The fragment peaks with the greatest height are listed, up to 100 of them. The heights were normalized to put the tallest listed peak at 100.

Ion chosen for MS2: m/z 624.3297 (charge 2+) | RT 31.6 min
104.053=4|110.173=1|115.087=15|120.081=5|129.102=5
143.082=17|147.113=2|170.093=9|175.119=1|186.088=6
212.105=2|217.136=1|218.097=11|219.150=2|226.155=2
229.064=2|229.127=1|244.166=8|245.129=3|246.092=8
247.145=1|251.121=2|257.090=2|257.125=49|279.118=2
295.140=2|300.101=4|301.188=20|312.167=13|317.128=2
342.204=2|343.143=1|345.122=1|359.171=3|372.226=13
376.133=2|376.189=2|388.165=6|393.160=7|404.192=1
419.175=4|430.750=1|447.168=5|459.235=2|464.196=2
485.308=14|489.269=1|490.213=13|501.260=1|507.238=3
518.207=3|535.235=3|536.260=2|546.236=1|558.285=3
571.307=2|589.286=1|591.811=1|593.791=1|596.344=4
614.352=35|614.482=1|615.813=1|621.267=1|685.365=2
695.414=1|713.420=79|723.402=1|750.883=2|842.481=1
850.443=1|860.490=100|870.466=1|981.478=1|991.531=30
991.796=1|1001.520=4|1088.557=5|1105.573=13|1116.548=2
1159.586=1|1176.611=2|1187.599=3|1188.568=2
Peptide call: AANMFVELAGPK
Posterior probability: 0.99
Mods: none; Monoisotopic mass: 1246.6380 Da; Precursor error: +5.5 ppm; Backbone bonds with an ion: 11 of 11; Source protein: Acetyl-CoA decarbonylase/synthase complex subunit beta (cdhB, Q6LYK8); Organism: Methanococcus maripaludis
Fragment annotation: 104.053 -> immonium M; 115.087 -> a(2); 120.081 -> immonium F; 129.102 -> y(1)-H2O; 143.082 -> b(2); 147.113 -> y(1); 186.088 -> internal AN; 218.097 -> internal NM-CO; 219.150 -> internal FV-CO; 226.155 -> y(2)-H2O; 229.127 -> a(3); 244.166 -> y(2); 246.092 -> internal NM; 247.145 -> internal FV; 251.121 -> internal MF-CO; 257.125 -> b(3); 279.118 -> internal MF; 301.188 -> y(3); 317.128 -> internal ANM; 342.204 -> internal VEL; 372.226 -> y(4); 376.189 -> internal FVE; 388.165 -> b(4); 393.160 -> internal NMF; 430.750 -> y(8)²⁺; 464.196 -> internal ANMF; 485.308 -> y(5); 489.269 -> internal FVEL; 507.238 -> a(5); 518.207 -> b(5)-NH3; 535.235 -> b(5); 596.344 -> y(6)-H2O; 614.352 -> y(6); 615.813 -> p-NH3²⁺; 695.414 -> y(7)-H2O; 713.420 -> y(7); 842.481 -> y(8)-H2O; 860.490 -> y(8); 991.531 -> y(9); 1088.557 -> y(10)-NH3; 1105.573 -> y(10); 1159.586 -> y(11)-NH3; 1176.611 -> y(11)

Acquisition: Species listed for the study: Nitratidesulfovibrio vulgaris str. Hildenborough and Methanococcus maripaludis S2. The digestion used trypsin. These are HCD spectra acquired on Orbitrap Exploris 480.